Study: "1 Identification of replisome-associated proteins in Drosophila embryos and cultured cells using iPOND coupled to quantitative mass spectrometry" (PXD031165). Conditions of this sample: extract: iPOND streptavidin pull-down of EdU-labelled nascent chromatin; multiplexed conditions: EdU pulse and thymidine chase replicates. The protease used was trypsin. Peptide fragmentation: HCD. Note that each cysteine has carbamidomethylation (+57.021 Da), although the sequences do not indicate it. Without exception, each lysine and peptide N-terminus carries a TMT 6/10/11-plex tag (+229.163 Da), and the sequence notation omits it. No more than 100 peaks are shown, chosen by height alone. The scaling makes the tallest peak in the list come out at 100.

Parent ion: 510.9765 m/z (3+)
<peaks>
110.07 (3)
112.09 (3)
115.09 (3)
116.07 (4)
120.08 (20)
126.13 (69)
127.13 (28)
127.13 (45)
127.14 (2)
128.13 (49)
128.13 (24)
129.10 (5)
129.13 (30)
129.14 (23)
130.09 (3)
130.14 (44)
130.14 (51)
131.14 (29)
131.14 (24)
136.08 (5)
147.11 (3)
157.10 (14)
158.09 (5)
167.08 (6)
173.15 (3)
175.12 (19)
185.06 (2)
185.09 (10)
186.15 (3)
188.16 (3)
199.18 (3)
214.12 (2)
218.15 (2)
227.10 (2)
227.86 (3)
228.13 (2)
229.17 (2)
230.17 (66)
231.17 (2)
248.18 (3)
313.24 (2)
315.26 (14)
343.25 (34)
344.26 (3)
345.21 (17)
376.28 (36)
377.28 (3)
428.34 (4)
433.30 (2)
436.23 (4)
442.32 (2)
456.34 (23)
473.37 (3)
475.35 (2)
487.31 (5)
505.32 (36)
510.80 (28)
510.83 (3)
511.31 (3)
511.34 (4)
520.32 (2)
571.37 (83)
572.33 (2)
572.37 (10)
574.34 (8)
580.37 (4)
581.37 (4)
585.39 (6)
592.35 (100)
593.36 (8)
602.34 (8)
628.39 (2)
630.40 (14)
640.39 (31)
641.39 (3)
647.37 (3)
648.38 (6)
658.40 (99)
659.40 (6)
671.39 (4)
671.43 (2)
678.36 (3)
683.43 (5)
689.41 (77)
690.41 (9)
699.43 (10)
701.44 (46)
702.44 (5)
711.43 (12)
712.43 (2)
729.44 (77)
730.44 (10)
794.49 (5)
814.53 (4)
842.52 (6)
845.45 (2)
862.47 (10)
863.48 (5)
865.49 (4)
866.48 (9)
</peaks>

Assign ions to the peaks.
y3 at 592.35, b4 at 658.40, b3 at 571.37, b5 at 729.44, y4 at 689.41, reporter ion at 126.13, tag ion at 230.17, reporter ion at 130.14, reporter ion at 128.13, a5 at 701.44, reporter ion at 127.13, reporter ion at 130.14, y2 at 505.32, y1 at 376.28, b1 at 343.25, b4-H2O at 640.39, reporter ion at 129.13, reporter ion at 131.14, reporter ion at 127.13, reporter ion at 128.13, reporter ion at 131.14, b2 at 456.34, reporter ion at 129.14, y4²⁺ at 345.21, a1 at 315.26, PS-CO internal at 157.10, a4 at 630.40, b5-H2O at 711.43, PS internal at 185.09, b5 13C at 730.44, b3 13C at 572.37, y4 13C at 690.41, y3 13C at 593.36, y3-H2O at 574.34, PS-H2O internal at 167.08, b6 at 842.52, b4 13C at 659.40, y2-H2O at 487.31, a5 13C at 702.44, a6 at 814.53, y4-H2O at 671.39, a2 at 428.34, b4-H2O 13C at 641.39, y1 13C at 377.28, b1 13C at 344.26, tag ion 13C at 231.17, reporter ion at 127.14, b5-H2O 13C at 712.43

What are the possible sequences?
LLDSAIPSEK
ID confidence: confident
Alternatives: n/a

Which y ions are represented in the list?
y1, y2, y3 and y4.

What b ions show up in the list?
b1, b2, b3, b4, b5 and b6.

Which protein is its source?
Proteasome subunit alpha type-4 (Prosalpha3, P18053), residues 55 to 64.